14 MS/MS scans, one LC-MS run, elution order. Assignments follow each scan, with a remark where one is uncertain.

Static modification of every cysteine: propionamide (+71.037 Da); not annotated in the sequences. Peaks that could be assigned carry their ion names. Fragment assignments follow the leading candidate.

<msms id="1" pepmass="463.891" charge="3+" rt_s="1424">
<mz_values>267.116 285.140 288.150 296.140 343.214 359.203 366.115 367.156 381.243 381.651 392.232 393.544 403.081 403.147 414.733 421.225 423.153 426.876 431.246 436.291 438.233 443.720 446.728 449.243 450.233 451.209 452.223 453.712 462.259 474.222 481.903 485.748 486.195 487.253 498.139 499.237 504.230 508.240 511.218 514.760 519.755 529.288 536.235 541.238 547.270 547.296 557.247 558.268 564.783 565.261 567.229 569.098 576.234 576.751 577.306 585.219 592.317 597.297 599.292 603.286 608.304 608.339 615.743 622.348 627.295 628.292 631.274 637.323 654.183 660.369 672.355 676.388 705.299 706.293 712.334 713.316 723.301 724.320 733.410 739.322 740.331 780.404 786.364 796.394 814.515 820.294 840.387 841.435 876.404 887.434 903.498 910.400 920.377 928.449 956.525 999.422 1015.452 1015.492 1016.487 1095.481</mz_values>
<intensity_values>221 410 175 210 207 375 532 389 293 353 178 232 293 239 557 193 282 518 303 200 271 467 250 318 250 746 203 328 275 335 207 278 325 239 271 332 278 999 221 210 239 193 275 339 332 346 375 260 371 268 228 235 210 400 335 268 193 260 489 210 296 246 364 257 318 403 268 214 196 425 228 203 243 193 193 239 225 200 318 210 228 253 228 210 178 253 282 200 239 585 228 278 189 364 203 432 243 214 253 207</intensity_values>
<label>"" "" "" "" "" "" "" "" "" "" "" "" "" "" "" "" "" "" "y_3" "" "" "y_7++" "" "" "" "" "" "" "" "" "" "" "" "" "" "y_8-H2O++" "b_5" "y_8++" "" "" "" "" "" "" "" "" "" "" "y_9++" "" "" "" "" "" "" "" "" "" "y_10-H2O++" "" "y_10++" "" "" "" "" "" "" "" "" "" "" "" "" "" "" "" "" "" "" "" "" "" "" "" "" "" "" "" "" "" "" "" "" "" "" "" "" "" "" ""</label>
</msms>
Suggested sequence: SSSLEGFHNHFK
Certainty: fairly high
Close rivals: none close

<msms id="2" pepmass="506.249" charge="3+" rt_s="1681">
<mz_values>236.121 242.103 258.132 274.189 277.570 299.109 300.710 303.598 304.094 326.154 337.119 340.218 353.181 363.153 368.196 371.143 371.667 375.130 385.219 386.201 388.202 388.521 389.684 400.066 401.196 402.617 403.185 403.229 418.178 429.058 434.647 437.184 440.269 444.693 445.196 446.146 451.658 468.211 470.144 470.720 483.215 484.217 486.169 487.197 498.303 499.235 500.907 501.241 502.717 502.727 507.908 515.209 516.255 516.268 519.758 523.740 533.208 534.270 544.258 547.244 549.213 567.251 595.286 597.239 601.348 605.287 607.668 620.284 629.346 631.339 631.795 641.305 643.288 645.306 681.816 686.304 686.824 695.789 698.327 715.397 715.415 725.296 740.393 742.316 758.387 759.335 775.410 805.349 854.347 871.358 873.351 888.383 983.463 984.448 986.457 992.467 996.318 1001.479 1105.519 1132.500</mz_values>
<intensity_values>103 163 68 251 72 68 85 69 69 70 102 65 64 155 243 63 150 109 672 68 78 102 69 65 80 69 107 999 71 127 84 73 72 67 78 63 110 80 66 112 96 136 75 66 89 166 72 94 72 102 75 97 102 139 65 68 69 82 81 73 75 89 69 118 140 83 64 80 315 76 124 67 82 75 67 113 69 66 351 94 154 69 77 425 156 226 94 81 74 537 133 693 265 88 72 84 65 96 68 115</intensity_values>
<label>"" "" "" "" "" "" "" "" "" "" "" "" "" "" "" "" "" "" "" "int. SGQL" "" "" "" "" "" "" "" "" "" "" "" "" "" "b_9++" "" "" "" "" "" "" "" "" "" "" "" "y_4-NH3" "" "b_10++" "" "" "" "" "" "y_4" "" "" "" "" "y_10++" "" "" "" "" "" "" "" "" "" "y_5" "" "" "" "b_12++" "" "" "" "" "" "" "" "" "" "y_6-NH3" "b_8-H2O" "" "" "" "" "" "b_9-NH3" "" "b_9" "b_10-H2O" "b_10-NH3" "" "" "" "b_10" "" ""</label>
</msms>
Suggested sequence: ERGSDASGQLFHGR
Certainty: fairly high
Close rivals: none close

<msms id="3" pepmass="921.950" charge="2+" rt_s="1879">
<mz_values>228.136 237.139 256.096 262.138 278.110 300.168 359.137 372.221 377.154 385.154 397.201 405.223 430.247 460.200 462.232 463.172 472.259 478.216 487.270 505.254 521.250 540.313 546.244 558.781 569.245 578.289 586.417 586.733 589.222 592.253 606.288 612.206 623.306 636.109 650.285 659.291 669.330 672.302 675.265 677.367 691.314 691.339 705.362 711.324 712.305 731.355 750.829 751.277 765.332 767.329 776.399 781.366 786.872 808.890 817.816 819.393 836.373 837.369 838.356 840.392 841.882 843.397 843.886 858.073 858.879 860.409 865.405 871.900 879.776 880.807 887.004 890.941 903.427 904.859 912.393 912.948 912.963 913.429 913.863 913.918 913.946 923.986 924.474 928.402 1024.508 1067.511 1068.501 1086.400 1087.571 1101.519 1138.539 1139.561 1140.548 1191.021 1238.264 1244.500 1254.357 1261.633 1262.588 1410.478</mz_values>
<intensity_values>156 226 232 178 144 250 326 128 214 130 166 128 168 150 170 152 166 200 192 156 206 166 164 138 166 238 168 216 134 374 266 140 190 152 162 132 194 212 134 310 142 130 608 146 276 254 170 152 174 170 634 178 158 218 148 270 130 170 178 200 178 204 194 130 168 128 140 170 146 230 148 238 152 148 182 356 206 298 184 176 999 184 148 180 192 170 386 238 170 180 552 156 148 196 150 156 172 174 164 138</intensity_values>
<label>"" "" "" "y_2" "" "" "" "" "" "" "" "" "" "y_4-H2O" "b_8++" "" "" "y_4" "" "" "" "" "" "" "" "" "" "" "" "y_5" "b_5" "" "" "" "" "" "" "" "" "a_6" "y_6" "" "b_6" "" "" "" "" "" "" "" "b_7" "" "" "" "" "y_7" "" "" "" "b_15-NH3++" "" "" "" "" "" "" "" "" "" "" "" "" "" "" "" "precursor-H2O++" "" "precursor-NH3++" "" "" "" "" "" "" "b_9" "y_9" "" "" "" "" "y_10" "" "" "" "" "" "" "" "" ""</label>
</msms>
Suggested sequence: KTCTTVAFTQVNSEDK
Certainty: high
Close rivals: none close

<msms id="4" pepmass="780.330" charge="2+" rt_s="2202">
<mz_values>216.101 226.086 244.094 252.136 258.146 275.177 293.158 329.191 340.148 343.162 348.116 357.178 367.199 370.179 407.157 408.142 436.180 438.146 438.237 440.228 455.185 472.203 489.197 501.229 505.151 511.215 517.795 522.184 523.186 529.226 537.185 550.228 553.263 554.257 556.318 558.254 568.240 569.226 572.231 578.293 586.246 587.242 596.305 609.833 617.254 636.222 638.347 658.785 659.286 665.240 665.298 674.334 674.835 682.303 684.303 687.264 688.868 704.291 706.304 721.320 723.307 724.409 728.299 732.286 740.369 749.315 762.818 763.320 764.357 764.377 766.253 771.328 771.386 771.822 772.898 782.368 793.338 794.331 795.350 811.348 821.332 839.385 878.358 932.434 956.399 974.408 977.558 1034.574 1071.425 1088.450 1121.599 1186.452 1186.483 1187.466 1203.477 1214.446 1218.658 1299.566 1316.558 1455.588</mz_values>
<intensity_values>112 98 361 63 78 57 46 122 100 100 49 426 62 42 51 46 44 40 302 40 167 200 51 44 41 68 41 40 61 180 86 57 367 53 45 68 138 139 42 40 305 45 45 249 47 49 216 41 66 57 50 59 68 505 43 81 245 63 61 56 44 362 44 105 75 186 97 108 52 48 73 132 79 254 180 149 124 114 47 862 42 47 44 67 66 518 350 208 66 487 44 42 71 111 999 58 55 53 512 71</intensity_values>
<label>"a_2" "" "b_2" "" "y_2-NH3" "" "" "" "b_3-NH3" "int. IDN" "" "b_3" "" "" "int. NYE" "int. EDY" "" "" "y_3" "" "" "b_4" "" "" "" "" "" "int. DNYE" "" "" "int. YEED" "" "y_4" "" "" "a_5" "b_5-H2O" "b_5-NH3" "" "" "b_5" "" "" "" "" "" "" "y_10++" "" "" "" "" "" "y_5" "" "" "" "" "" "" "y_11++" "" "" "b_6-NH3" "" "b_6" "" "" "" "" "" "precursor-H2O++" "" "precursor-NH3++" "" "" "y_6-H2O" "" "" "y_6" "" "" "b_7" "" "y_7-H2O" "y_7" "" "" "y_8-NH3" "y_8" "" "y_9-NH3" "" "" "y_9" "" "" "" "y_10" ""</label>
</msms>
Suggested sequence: NEIDNYEEDYQK
Certainty: high
Close rivals: none close

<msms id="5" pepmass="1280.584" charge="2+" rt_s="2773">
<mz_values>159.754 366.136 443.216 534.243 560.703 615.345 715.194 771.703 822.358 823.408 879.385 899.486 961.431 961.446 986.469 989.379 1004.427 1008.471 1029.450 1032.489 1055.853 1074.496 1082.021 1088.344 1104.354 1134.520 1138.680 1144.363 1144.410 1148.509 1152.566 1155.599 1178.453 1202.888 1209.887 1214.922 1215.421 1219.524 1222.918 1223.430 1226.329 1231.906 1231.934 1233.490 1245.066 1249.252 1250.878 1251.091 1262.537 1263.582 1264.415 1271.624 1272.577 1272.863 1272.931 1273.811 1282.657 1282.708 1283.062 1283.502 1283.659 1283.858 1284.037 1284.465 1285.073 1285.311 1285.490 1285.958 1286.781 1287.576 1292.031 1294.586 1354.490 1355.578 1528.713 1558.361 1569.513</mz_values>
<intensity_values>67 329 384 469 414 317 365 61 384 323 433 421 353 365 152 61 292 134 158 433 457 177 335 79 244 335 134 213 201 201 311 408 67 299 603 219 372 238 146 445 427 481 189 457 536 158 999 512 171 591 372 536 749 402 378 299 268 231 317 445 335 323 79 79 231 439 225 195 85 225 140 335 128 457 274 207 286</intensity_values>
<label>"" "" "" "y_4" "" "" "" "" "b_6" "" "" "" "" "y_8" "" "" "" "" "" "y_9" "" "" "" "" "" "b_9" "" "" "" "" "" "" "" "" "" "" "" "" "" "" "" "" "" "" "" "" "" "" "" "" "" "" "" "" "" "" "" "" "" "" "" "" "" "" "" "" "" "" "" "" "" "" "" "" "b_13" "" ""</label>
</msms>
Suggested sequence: CFEKNEAIQAAHDAVAQEGQCR
Certainty: low
Close rivals: none close

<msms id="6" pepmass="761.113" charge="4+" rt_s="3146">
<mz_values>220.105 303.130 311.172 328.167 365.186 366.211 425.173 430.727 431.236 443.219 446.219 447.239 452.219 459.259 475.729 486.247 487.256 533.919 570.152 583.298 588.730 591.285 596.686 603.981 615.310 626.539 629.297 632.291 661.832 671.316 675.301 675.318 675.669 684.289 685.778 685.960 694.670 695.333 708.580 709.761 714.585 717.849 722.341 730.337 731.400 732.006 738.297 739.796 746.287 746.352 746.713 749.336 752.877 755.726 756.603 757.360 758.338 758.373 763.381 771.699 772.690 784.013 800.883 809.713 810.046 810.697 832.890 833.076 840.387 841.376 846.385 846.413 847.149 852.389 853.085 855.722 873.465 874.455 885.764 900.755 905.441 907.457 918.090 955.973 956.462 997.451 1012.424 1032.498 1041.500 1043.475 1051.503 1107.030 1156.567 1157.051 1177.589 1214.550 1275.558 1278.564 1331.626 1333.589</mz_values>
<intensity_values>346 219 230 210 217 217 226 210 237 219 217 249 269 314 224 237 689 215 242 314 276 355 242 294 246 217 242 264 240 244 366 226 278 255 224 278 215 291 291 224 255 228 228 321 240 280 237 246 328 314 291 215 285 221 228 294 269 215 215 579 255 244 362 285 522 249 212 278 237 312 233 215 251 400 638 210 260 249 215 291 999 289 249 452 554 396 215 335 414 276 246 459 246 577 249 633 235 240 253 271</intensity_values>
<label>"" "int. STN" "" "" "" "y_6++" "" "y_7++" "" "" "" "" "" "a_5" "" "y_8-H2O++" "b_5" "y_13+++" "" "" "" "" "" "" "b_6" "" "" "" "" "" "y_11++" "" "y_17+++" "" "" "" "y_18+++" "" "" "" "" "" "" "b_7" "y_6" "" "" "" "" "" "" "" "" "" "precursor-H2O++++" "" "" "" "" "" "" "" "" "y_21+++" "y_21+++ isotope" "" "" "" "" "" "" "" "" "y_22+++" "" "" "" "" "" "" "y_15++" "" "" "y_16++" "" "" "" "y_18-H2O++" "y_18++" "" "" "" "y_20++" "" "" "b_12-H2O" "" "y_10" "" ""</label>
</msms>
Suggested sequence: ASTNIQDTEGNTPLHLACDEERVEEAK
Certainty: fairly high
Close rivals: none close

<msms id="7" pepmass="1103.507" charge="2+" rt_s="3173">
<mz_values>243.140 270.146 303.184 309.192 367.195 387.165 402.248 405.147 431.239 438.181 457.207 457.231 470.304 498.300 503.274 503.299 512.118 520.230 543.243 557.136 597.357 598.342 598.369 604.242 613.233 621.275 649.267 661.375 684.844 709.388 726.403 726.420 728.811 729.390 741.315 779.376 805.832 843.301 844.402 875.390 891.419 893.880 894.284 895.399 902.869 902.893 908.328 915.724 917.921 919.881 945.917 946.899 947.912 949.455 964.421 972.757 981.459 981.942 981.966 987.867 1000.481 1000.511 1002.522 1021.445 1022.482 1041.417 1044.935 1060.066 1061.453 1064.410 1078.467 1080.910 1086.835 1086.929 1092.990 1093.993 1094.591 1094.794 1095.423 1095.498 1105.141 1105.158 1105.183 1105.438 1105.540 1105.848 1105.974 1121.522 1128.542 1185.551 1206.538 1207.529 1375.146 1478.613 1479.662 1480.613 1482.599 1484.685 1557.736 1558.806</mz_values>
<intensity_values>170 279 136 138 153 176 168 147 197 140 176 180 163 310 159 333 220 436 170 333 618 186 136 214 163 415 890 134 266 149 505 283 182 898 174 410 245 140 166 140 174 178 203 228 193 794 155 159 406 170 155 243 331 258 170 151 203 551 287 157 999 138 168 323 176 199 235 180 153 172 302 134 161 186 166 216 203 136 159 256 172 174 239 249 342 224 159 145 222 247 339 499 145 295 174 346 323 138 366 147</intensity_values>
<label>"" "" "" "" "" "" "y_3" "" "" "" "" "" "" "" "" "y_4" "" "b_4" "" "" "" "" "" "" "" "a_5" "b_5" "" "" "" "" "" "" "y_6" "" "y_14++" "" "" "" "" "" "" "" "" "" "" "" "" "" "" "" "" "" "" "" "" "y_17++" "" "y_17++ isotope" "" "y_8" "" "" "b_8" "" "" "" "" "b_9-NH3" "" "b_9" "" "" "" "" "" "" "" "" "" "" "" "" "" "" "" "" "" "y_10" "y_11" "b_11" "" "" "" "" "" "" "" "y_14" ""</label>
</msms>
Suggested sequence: MIQM[Oxidation]EPQFGGAPCPETVQR
Certainty: fairly high
Close rivals: M[Oxidation]IQMEPQFGGAPCPETVQR - very low

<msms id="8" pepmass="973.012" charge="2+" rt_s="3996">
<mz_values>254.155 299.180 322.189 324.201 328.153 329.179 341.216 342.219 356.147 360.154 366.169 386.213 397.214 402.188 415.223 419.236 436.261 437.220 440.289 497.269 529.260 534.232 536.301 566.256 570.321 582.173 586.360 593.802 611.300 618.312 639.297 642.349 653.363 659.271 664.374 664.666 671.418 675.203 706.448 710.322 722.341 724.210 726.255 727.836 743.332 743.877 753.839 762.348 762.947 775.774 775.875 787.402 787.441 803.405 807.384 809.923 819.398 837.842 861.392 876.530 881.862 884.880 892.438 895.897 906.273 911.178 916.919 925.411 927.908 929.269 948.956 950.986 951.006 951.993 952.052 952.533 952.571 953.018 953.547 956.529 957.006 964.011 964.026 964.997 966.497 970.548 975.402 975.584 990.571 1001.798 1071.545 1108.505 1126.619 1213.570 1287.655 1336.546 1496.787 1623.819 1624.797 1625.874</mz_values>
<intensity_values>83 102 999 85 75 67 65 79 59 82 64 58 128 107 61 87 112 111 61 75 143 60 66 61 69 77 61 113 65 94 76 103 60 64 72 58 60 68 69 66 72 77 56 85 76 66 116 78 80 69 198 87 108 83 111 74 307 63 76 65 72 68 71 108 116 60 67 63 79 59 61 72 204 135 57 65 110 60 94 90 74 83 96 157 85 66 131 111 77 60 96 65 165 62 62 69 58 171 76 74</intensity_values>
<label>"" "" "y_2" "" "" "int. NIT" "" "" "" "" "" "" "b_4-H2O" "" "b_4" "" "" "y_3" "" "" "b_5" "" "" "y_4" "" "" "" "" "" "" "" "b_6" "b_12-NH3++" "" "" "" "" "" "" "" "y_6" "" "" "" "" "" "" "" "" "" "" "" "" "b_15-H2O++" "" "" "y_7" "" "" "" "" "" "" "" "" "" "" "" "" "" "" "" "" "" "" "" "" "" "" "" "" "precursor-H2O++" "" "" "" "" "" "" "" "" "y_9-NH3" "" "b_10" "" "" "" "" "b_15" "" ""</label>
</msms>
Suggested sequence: ATLENITNLRPVGEDFR
Certainty: high
Close rivals: none close

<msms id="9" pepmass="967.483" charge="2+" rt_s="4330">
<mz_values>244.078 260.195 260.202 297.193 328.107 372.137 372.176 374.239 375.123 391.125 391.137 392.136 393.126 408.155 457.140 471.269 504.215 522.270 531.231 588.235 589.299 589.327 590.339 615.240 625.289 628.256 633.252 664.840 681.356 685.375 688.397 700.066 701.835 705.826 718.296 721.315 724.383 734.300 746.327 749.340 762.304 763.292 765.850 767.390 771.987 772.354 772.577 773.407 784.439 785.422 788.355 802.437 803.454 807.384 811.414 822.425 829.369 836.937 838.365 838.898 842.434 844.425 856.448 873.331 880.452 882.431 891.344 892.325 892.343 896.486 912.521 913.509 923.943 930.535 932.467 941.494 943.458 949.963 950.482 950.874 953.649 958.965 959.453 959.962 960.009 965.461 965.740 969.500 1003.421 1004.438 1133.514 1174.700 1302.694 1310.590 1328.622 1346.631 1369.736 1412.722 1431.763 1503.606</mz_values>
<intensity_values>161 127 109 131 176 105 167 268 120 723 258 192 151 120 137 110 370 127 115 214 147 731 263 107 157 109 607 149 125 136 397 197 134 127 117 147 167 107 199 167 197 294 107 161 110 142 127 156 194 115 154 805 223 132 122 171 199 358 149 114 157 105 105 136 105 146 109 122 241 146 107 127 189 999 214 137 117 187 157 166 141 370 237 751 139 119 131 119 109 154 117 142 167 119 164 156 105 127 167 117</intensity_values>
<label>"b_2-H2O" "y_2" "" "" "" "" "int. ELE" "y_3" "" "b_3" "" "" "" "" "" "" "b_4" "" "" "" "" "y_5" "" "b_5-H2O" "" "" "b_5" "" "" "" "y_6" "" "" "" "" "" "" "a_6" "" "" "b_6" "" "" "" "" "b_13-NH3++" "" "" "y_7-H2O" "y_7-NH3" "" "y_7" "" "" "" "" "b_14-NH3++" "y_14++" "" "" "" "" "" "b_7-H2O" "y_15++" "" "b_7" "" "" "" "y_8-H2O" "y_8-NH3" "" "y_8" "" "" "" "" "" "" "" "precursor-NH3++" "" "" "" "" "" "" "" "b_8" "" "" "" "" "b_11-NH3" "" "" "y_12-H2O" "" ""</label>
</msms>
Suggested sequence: CSELEEELKNVTNNLK
Certainty: high
Close rivals: none close

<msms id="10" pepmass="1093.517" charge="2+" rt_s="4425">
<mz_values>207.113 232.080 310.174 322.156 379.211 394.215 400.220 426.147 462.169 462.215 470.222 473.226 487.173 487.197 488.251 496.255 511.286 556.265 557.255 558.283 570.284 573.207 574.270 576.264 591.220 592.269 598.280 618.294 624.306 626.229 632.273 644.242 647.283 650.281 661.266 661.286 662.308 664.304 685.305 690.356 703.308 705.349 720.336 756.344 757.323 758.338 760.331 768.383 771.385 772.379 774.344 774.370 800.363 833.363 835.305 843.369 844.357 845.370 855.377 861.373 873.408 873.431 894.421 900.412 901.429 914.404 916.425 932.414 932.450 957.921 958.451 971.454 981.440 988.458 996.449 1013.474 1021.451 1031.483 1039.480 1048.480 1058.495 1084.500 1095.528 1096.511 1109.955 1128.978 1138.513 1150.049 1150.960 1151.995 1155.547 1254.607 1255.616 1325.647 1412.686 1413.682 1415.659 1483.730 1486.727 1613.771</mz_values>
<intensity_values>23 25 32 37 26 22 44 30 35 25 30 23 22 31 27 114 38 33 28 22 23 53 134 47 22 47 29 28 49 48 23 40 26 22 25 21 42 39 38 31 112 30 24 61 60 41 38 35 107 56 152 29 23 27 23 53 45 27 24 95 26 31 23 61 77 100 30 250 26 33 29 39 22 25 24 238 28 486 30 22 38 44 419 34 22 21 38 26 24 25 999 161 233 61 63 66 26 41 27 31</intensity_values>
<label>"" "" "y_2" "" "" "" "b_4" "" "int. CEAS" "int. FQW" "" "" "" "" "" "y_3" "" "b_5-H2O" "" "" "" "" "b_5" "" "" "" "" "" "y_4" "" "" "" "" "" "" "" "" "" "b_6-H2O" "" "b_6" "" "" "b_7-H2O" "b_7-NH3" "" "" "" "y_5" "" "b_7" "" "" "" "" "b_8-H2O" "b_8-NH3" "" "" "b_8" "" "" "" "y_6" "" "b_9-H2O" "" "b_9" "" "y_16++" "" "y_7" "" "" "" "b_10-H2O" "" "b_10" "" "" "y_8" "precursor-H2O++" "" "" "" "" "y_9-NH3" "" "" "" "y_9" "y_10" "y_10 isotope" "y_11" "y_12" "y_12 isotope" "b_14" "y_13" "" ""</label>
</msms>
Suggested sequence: GTLQCEASAVPSAEFQWYK
Certainty: high
Close rivals: none close

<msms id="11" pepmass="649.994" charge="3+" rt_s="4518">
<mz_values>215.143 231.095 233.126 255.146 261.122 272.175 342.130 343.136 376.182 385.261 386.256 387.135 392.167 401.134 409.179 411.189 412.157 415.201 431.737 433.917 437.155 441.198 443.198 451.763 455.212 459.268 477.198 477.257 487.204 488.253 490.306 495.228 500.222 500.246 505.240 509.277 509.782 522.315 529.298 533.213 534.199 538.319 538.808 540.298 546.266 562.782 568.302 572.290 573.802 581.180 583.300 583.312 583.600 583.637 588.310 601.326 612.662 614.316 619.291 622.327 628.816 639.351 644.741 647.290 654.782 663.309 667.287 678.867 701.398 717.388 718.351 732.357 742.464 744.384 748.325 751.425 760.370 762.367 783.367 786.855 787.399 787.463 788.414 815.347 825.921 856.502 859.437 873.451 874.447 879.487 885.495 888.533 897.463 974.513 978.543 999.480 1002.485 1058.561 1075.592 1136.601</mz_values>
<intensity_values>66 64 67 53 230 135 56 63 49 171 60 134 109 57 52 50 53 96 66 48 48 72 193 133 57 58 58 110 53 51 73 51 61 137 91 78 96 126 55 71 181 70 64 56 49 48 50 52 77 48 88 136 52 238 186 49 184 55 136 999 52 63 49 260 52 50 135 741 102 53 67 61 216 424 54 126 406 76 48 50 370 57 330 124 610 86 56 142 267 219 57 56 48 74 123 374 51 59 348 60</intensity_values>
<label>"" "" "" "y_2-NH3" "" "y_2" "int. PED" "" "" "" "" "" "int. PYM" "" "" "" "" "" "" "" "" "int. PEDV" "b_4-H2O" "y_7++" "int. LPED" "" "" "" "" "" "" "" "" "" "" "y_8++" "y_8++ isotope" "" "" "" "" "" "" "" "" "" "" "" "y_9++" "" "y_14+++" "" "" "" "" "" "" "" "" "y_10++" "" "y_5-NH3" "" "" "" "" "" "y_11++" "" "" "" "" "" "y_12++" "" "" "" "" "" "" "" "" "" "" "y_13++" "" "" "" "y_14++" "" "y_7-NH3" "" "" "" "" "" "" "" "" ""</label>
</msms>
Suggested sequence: EAPYMLPEDVFVERPR
Certainty: high
Close rivals: none close

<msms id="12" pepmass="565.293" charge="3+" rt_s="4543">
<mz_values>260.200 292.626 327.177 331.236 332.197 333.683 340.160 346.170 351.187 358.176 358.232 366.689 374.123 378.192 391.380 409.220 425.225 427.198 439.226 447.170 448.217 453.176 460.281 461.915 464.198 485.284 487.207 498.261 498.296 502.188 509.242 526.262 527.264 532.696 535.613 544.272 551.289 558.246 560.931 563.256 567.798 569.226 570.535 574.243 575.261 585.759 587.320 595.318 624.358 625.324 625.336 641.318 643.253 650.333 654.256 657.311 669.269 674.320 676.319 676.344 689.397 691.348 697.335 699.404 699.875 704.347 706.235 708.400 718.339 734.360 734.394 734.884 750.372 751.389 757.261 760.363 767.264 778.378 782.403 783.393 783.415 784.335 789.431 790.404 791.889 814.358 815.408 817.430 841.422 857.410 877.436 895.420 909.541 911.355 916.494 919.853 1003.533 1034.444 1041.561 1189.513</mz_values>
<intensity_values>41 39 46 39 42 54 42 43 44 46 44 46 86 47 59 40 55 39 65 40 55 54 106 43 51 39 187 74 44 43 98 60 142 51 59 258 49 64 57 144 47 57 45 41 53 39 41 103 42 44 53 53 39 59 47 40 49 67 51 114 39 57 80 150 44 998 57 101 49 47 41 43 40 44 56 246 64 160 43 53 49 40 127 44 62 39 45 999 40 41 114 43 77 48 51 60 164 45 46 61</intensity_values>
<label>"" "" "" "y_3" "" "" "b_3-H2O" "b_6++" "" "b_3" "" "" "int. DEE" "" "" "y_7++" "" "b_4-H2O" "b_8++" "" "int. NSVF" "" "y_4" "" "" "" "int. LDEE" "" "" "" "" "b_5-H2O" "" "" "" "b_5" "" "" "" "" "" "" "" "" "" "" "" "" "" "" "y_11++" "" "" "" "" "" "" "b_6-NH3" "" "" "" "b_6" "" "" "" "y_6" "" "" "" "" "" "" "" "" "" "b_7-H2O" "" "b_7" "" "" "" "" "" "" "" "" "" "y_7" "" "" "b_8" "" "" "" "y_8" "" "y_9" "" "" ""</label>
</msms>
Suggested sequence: DKNSVFSVLDEEIAK
Certainty: high
Close rivals: none close

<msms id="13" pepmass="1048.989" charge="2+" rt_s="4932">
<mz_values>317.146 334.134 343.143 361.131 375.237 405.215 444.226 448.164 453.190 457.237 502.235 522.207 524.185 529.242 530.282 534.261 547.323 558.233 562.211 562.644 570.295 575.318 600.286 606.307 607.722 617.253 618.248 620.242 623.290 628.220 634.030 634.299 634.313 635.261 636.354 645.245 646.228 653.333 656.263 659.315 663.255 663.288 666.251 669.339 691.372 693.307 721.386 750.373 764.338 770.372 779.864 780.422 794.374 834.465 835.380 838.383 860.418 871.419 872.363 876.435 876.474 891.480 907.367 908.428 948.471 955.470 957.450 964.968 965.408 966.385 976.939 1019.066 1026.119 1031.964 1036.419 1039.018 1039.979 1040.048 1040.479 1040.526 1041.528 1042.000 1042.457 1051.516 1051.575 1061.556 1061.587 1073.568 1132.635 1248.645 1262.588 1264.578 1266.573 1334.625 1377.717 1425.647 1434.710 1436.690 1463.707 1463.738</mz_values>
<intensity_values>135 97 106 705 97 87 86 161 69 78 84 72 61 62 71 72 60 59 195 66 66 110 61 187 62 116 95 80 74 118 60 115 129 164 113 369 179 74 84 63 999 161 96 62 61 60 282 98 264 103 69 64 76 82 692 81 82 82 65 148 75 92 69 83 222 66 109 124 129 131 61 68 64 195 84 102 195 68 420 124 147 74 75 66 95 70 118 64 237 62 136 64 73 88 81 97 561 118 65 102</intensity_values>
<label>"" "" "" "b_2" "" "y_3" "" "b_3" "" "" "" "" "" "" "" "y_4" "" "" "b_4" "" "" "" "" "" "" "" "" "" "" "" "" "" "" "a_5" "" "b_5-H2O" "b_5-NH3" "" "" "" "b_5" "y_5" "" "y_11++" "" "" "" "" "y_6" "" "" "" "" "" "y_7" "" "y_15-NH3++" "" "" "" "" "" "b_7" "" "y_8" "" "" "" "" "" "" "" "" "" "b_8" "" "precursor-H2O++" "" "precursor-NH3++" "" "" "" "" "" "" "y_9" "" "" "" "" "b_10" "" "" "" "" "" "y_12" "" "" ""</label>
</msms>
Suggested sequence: WCSNTPFELIATEETER
Certainty: high
Close rivals: none close
Probable co-eluting peptide: AGAFCLSEDAGLGISSTASLR, charge 2, m/z 1049.02; its peaks: 375.237 y_3, 547.323 y_5, 634.299 b_6, 721.386 y_7, 834.465 y_8, 965.408 b_9, 1132.635 y_12, 1463.738 y_15

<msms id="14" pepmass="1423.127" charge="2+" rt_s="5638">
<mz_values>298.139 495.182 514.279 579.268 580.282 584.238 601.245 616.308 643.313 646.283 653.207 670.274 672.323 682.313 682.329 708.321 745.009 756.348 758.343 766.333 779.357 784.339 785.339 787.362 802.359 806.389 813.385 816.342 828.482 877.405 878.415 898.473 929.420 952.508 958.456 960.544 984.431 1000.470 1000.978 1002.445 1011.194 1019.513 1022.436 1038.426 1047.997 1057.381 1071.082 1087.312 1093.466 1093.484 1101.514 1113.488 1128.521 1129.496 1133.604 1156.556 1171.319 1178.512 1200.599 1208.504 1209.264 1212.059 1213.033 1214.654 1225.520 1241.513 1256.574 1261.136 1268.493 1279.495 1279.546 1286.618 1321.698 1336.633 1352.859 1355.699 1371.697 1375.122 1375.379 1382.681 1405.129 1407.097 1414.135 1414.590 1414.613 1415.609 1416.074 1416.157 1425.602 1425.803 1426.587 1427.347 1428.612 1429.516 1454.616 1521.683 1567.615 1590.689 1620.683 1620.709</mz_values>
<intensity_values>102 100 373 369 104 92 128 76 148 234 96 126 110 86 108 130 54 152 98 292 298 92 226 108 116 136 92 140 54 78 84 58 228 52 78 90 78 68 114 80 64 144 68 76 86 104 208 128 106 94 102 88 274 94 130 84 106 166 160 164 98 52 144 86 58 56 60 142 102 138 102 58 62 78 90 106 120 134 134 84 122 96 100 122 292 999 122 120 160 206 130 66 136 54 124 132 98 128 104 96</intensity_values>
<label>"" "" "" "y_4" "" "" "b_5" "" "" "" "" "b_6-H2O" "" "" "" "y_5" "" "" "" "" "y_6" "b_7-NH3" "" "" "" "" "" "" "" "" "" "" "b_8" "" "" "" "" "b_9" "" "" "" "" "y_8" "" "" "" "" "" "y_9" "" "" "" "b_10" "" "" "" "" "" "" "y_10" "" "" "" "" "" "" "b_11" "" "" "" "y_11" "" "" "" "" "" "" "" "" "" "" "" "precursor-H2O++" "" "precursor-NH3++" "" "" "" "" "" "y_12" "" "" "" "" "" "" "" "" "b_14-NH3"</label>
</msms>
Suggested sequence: QDLEDSLQAQQYFADANEAESWMR
Certainty: high
Close rivals: none close

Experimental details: The sample was prepared from Homo sapiens. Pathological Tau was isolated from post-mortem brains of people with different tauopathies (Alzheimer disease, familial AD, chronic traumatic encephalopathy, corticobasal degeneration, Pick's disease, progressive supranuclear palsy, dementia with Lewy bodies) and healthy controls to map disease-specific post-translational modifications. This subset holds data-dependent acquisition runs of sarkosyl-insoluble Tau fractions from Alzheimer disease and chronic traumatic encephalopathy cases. Recorded for this sample: material: cerebral cortex; clinical group: Alzheimer disease; extract: sarkosyl-insoluble fraction. Digest: trypsin. Spectra were acquired on timsTOF Pro.